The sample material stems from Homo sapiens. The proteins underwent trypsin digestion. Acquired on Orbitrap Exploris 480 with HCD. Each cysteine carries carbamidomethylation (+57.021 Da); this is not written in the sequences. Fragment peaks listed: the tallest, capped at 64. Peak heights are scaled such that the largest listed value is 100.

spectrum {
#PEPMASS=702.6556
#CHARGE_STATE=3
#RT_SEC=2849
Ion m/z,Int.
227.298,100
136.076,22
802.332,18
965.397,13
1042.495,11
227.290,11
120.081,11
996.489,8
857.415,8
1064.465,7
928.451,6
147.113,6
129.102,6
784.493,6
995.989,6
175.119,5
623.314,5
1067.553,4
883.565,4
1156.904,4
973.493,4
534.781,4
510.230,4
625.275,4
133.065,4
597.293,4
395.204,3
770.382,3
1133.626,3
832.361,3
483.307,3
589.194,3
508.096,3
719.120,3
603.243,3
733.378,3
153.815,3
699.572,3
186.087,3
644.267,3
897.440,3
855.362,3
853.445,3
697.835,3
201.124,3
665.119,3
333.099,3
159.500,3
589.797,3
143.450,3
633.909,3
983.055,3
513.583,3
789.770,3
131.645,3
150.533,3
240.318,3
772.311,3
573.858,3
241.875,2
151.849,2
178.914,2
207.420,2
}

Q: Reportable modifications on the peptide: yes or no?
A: Modifications to report: none.

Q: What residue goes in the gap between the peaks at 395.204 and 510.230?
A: The observed gap, 115.026, agrees with the residue mass of aspartate (D), 115.027.

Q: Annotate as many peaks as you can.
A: 136.076 is immonium Y; 802.332 is b(7); 965.397 is b(8); 1042.495 is y(9); 120.081 is immonium F; 857.415 is y(7); 1064.465 is b(9); 928.451 is y(8); 175.119 is y(1); 623.314 is y(5); 510.230 is y(4); 625.275 is b(11)(2+); 395.204 is y(3); 770.382 is y(6)

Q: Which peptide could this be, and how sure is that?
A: RGEENTDYVNASFIDGYR
Confidence: confident

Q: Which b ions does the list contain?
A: b7, b8, b9 and b11.

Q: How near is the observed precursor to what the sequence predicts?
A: Using the theoretical m/z of 702.6556, one obtains an error of 0.0 ppm.

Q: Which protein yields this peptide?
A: Receptor-type tyrosine-protein phosphatase alpha (PTPRA, P18433), residues 581 to 598.

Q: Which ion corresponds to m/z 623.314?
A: Assignment for m/z 623.314: y(5), i.e. the last 5 residues (IDGYR), charge 1+.